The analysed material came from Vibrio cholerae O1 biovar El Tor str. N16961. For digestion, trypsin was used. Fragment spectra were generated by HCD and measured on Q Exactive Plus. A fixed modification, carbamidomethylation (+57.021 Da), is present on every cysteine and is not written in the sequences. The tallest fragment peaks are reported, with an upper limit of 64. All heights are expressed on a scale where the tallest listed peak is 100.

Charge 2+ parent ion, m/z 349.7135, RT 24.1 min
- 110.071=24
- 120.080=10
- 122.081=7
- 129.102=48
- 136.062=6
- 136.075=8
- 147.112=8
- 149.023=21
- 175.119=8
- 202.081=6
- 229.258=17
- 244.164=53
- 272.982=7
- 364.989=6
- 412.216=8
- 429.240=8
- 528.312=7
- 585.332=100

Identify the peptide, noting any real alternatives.
IGVNAPK
Posterior probability: 0.99

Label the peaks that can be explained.
| m/z | ion |
|---|---|
| 147.112 | y1 |
| 244.164 | y2 |
| 429.240 | y4 |
| 528.312 | y5 |
| 585.332 | y6 |
| 129.102 | y1-H2O |
| 412.216 | y4-NH3 |

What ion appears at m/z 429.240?
For m/z 429.240, the assignment is y4: the last 4 residues (NAPK), charge 1+.

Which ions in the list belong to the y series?
y1, y2, y4, y5 and y6.